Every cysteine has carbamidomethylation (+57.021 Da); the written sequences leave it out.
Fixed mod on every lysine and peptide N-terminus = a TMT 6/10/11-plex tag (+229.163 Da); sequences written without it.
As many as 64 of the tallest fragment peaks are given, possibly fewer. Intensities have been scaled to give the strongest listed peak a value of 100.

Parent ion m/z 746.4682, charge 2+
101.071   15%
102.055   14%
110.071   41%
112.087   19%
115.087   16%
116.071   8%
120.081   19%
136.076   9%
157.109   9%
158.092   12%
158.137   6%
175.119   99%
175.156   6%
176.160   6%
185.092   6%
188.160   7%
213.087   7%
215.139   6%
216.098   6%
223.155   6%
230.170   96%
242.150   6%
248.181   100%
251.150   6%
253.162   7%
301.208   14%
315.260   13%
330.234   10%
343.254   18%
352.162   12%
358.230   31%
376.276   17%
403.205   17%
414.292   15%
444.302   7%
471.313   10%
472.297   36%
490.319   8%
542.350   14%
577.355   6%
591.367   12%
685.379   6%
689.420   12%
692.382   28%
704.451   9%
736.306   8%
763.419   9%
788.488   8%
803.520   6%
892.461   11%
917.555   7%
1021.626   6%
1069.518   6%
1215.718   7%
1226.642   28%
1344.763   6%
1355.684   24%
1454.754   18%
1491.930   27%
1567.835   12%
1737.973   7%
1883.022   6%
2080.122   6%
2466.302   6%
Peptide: QIAFVITGGK, 99%
Modified residues: only the fixed ones | Chemical formula: C64[13C]8H120N14[15N]2O17 | Error: -0.5 ppm | Matched intensity: 29% | Bond coverage: 8 of 9 | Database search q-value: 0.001 | From protein: Collagen alpha-3(VI) chain (COL6A3, P12111) | Residues: 1745-1754 | Precursor neutral mass: 1490.922 Da | Peptide ends: one end was not made by the enzyme
Peak identities: 376.276 y1, 490.319 y3, 591.367 y4, 704.451 y5, 803.520 y6, 1021.626 y8, 358.230 b1, 471.313 b2, 542.350 b3, 689.420 b4, 788.488 b5, 330.234 a1, 1491.930 precursor, 101.071 imm Q, 120.081 imm F, 230.170 tag ion

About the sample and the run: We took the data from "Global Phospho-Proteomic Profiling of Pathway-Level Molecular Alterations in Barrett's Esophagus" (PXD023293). Source species: Homo sapiens. The sample: material: esophageal biopsy; multiplexed: Barrett's esophagus, paired adjacent normal and non-Barrett's control biopsies. Cleavage enzyme: trypsin. The data come from Q Exactive HF-X. Processing: isotope clusters collapsed and converted to charge 1; other peaks left as measured.